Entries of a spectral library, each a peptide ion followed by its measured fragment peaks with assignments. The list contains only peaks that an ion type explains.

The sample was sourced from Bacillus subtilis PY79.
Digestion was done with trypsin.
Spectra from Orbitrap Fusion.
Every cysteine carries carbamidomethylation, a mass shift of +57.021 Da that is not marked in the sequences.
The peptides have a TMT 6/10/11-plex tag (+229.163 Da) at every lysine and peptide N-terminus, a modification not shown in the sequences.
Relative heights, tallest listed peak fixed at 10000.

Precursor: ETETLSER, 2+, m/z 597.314
158.0930;2187[y1-NH3] 175.1197;10000[y1] 230.1712;9200[tag ion] 331.2196;1876[a1] 359.2143;2983[b1] 374.1685;1649[y3-NH3]
460.2627;1518[b2] 561.3094;1530[a3] 589.3058;5965[b3] 605.3275;3271[y5] 662.3583;1348[a4] 672.3427;1756[b4-H2O]
690.3539;9475[b4] 734.3697;1197[y6] 775.4432;1487[a5] 785.4279;1295[b5-H2O] 803.4387;3687[b5] 835.4189;4717[y7]
872.4592;2468[b6-H2O] 890.4697;2100[b6]
Probability correct: 0.99

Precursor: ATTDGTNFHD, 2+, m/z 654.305
110.0717;9187[imm(H)] 120.0812;3197[imm(F)] 230.1710;10000[tag ion] 253.0941;1216[y2-H2O] 271.1047;4191[y2] 273.2133;1061[a1]
285.1357;820[internal FH] 301.2086;1558[b1] 402.2566;1325[b2] 503.3043;1066[b3] 618.3319;5043[b4] 675.3540;2192[b5]
748.4064;1420[a6] 758.3905;1356[b6-H2O] 776.4009;3212[b6] 862.4488;2171[a7] 872.4352;1036[b7-H2O] 890.4445;6583[b7]
1009.5166;2272[a8] 1037.5195;714[b8]
Probability correct: 0.99

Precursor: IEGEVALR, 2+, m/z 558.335
158.0927;384[y1-NH3] 175.1192;1920[y1] 230.1706;1880[tag ion] 271.1771;445[y2-NH3] 315.2601;519[a1] 316.1146;144[internal EGE]
342.2147;183[y3-NH3] 343.2551;506[b1] 458.3097;784[y4] 472.2979;602[b2] 529.3196;375[b3] 630.3676;680[a4]
644.3740;1170[y6] 658.3622;3110[b4] 729.4355;452[a5] 757.4307;2267[b5] 773.4168;1133[y7] 800.4716;147[a6]
828.4678;2416[b6] 1115.6644;10000[precursor]
Probability correct: 0.99

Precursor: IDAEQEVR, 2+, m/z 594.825
102.0553;798[imm(E)] 175.1196;3206[y1] 230.1711;4250[tag ion] 257.1620;802[y2-NH3] 274.1884;4257[y2] 315.2608;909[a1]
343.2554;989[b1] 458.2834;3484[b2] 529.3208;2205[b3] 531.2932;1773[y4] 630.3690;1108[a4] 658.3642;4009[b4]
731.3714;5039[y6] 758.4283;851[a5] 786.4234;3346[b5] 846.3997;1967[y7] 887.4708;1236[a6] 915.4658;3910[b6]
1188.6472;10000[precursor]
Probability correct: 0.99

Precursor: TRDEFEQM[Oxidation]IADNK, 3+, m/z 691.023
230.1705;3391[tag ion] 376.2763;1754[y1] 490.3197;4316[y2] 602.3468;2449[b3] 605.3469;2698[y3] 641.8021;1176[b8^2+]
676.3842;5542[y4] 714.3644;1892[b4-NH3] 789.4683;1960[y5] 872.5056;1238[y6-CH4SO] 979.5055;3367[a6] 990.4749;1265[b6-NH3]
1007.5009;6392[b6] 1107.5658;4080[a7] 1135.5596;10000[b7] 1218.5967;6470[b8-CH4SO] 1517.7415;2150[b11-CH4SO]
Probability correct: 0.99